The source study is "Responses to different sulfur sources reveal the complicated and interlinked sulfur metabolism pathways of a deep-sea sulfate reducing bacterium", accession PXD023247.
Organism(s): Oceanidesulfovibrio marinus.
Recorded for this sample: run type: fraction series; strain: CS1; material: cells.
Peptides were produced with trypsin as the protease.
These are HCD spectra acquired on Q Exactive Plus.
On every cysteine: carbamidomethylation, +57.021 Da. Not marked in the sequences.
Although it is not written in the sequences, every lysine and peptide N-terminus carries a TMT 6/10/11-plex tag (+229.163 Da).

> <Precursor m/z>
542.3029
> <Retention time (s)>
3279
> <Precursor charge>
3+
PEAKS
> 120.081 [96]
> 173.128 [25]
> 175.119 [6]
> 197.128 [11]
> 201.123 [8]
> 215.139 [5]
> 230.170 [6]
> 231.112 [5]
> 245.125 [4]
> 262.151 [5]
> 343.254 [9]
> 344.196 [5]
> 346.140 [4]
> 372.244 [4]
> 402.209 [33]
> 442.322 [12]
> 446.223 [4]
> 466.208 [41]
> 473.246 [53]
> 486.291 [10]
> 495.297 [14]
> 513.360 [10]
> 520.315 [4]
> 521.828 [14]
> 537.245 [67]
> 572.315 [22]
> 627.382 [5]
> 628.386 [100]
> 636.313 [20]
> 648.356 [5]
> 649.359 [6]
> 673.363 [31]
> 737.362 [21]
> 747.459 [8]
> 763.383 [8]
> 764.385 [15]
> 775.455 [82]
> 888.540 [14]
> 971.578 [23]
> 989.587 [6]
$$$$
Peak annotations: 175.12 (y1); 262.15 (y2); 466.21 (y4); 537.25 (y5); 636.31 (y6); 737.36 (y7); 343.25 (b1); 442.32 (b2); 513.36 (b3); 628.39 (b4); 775.46 (b5); 888.54 (b6); 989.59 (b7); 245.13 (y2-NH3); 402.21 (y4-CH4SO); 473.25 (y5-CH4SO); 572.32 (y6-CH4SO); 673.36 (y7-CH4SO); 971.58 (b7-H2O); 747.46 (a5); 173.13 (internal TV-CO); 197.13 (internal LT-H2O); 201.12 (internal TV); 215.14 (internal LT); 120.08 (Imm-F); 230.17 (whole tag)
Call: LVADFLTVAGM(+15.99)SR
Estimated probability: 0.99
Modifications: oxidation on M11 | Calculated mass: 1623.8857 Da | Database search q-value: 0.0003 | From protein: Ribose-phosphate pyrophosphokinase (prs, A0A6P1ZM53) | Protein's organism: Oceanidesulfovibrio marinus | Stretches of unproven order: G10-M11